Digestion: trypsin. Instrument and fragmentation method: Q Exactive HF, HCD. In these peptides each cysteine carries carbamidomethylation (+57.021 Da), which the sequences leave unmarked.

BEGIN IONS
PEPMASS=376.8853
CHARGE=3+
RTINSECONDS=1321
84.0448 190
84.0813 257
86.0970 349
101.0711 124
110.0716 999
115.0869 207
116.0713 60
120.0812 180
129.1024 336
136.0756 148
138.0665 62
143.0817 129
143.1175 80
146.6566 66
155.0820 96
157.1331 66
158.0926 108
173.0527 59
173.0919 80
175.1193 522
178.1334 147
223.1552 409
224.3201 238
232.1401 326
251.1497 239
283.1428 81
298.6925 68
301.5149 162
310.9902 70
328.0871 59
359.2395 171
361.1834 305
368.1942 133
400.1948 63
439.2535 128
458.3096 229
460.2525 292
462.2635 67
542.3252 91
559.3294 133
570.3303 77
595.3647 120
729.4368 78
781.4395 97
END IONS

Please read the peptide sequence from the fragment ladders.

Neutral mass 1127.634 Da (precursor m/z 376.8853, 3+).

y ladder (C-terminus first), start = water + proton (19.018):
y1 175.1193: +156.1015 = R
y2 232.1401: +57.0208 = G
y3 361.1834: +129.0433 = E
y4 460.2525: +99.0691 = V
y5 559.3294: +99.0769 = V
y7 729.4368: +170.1074 = maybe A + V, or G + L/I; order not shown
Last y -> MH+ (whole peptide): 399.20 = residues not identified by this step

b fragments, read from the N-terminus, starting with one proton (1.007):
b2 143.0817: +142.0744 = possibly A + A
b? 570.3303: +427.2486 = residues not identified by this step

Joining the ladders at b 143.0817 and y 729.4368: 257.13 = maybe A + W, or E + K, or R + T; order not shown

Sequence with mass gaps: <142.0744><257.13><170.1074>VVEGR.

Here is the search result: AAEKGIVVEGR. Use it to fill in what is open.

AA accounts for the 142.0744 gap (calc. 142.074).
EK accounts for the 257.13 gap (calc. 257.138).
GI accounts for the 170.1074 gap (calc. 170.106).
Whole peptide: calculated 1127.630 Da, measured 1127.634.

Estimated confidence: 99%
Ions assigned: 84.0448 imm(E-H2O), 84.0813 imm(K-NH3), 86.0970 imm(L/I), 115.0869 a2, 143.0817 b2, 158.0926 y1-NH3, 175.1193 y1, 232.1401 y2, 361.1834 y3, 460.2525 y4, 559.3294 y5, 570.3303 b6, 729.4368 y7